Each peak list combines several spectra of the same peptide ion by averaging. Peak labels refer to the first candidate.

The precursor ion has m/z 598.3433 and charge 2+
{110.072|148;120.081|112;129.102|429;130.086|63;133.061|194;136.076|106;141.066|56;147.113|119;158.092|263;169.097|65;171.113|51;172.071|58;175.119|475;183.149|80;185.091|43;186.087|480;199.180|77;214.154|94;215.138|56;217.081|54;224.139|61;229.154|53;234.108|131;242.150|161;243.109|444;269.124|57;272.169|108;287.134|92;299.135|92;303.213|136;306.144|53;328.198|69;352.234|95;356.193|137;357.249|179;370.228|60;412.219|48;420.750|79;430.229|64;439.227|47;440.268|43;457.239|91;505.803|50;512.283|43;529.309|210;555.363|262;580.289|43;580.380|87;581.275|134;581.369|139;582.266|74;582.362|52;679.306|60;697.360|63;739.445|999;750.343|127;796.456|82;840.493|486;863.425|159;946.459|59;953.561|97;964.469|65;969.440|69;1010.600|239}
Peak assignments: 158.09: a2, 171.11: int(GL), 175.12: y1, 186.09: b2, 215.14: int(LT), 242.15: int(AGL), 243.11: b3, 303.21: y2, 328.20: a4, 356.19: b4, 370.23: y6²⁺, 420.75: y7²⁺, 439.23: b5-H2O, 457.24: b5, 505.80: y9²⁺, 512.28: y4-NH3, 529.31: y4, 739.45: y6, 840.49: y7, 1010.60: y9
ID: NAGLTPIPEKR (very high)
Theoretical neutral mass: 1194.6721 Da | Residues the ladder does not order: N1-A2, P6-I7, P8-E9

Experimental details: Sample species: Escherichia coli. The experiment used HCD for fragmentation.